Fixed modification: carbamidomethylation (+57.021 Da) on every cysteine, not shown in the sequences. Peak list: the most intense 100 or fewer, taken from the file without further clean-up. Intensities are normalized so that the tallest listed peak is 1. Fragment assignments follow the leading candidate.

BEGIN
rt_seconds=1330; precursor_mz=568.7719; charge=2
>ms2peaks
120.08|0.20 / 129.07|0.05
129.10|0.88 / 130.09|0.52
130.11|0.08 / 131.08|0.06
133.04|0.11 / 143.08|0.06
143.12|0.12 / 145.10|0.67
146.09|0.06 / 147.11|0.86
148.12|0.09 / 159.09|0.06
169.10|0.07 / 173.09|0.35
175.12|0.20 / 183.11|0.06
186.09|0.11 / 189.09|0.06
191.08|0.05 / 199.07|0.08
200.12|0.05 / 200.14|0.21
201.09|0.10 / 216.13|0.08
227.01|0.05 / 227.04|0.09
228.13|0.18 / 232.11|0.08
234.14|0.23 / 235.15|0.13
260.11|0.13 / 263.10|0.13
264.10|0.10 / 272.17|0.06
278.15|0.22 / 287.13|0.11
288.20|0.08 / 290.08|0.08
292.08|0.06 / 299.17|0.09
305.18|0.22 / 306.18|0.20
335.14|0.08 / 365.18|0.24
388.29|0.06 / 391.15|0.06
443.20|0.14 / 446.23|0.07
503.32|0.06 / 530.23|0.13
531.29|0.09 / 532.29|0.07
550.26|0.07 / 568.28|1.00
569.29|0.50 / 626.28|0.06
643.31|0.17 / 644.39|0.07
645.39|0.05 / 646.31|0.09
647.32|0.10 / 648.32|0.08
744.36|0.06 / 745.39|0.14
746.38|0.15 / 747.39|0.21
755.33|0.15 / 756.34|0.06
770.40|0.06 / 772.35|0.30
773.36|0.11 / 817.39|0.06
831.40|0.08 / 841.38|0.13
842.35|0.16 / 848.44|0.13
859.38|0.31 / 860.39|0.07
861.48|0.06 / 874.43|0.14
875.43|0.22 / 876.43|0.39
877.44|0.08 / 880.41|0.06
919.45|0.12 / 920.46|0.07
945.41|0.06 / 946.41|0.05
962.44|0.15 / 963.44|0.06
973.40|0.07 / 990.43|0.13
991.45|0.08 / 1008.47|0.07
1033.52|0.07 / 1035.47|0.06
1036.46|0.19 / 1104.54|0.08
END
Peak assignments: 129.10 -> y1-H2O, 147.11 -> y1, 130.09 -> y1-NH3, 859.38 -> b7, 772.35 -> b6, 365.18 -> y3, 278.15 -> y2, 643.31 -> b5, 842.35 -> b7-NH3, 962.44 -> a8, 755.33 -> b6-NH3, 443.20 -> b3, 990.43 -> b8, 530.23 -> b4, 841.38 -> b7-H2O, 773.36 -> b6 13C, 148.12 -> y1 13C, 831.40 -> a7, 130.11 -> y1-H2O 13C, 973.40 -> b8-NH3, 860.39 -> b7 13C, 626.28 -> b5-NH3, 744.36 -> a6, 756.34 -> b6-NH3 13C, 963.44 -> a8 13C, 200.12 -> b1
Best candidate: [Carbamyl]-RQDSLESMK, 80%
Precursor neutral mass: 1135.529 Da

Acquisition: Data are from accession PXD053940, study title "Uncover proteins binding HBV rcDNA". Organism of origin: Homo sapiens. Host proteins taking part in repair of hepatitis B virus relaxed circular DNA into cccDNA were sought with an in vitro repair system. Streptavidin beads carrying biotinylated HBV rcDNA, or beads without rcDNA as control, were incubated with HepG2-NTCP-K7 cell extract, and the bound proteins were identified by mass spectrometry. The sample: strain: HepG2-NTCP-K7; material: cell extract; time: 5 min; extract: streptavidin bead pull-down, urea elution. The protein sample was treated with trypsin for digestion. These are HCD spectra acquired on Orbitrap Exploris 480.